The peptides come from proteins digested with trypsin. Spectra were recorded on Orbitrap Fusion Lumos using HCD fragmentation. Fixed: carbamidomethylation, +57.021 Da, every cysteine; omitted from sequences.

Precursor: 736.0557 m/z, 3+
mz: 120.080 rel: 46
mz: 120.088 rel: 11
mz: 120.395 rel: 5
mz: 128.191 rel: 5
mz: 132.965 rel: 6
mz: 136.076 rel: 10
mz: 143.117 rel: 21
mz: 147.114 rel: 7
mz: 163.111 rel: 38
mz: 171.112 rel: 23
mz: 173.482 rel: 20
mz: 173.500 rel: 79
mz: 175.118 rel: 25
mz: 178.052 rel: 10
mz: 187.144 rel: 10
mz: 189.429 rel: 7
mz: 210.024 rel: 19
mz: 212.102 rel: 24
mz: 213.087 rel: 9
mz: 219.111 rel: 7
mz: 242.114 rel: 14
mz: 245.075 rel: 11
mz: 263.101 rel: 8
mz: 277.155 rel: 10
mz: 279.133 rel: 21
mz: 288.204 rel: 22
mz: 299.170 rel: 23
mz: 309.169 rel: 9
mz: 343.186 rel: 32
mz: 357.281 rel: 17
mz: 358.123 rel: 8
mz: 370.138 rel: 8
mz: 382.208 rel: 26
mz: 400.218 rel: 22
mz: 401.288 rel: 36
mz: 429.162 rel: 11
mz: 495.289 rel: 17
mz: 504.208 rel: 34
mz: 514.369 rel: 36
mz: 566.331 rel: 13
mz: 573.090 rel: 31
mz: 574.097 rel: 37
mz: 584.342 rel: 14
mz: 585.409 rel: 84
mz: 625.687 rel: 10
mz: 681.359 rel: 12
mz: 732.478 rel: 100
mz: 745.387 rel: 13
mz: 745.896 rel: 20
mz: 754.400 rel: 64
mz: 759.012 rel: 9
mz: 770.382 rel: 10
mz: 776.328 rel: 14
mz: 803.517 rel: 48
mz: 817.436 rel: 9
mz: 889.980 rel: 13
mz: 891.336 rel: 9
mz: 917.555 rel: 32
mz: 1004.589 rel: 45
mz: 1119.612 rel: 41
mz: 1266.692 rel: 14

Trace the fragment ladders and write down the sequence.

The precursor at m/z 736.0557, charge 3+, has a neutral mass of 2205.145 Da.

y ions: C-terminus first, starting mass water plus a proton (19.018):
y1 175.118: +156.100 = R
y2 288.204: +113.086 = L/I
y3 401.288: +113.084 = L/I
y4 514.369: +113.081 = L/I
y5 585.409: +71.040 = A
y6 732.478: +147.069 = F
y7 803.517: +71.039 = A
y8 917.555: +114.038 = N
y9 1004.589: +87.034 = S
y10 1119.612: +115.023 = D
y11 1266.692: +147.080 = F
Subtract the last y ion from the whole peptide (MH+): 939.46 = a gap, left open

Stepping through the b ions from the N-terminus, beginning from a proton (1.007):
b2 171.112: +170.105 = perhaps A + V, or G + L/I (order unknown)
b3 299.170: +128.058 = Q
b4 400.218: +101.048 = T
b6 584.342: +184.124 = perhaps A + L/I (order unknown)

Between the cleavages of b 584.342 and y 1266.692, by the precursor mass: 356.13 = a gap, left open

Reading, N- to C-terminus: [gap 170.105]QT[gap 184.124][gap 356.13]FDSNAFALLLR (unresolved stretches are given as masses). I and L are not distinguished.

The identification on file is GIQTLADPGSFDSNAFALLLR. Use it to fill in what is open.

Gap 170.105 -> GI (170.106)
Gap 184.124 -> LA (184.121)
Gap 356.13 -> DPGS (356.133)
Whole peptide: calculated 2205.143 Da, measured 2205.145.

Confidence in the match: 0.99
Peak identities: 175.118 y1, 288.204 y2, 401.288 y3, 514.369 y4, 585.409 y5, 732.478 y6, 803.517 y7, 917.555 y8, 1004.589 y9, 1119.612 y10, 1266.692 y11, 754.400 y14²⁺, 171.112 b2, 299.170 b3, 400.218 b4, 584.342 b6, 745.387 y14-H2O²⁺, 745.896 y14-NH3²⁺, 382.208 b4-H2O, 495.289 b5-H2O, 566.331 b6-H2O, 681.359 b7-H2O, 143.117 a2, 213.087 internal-DP, 219.111 internal-AF, 242.114 internal-PGS, 263.101 internal-FD, 504.208 internal-PGSFD, 120.080 immonium F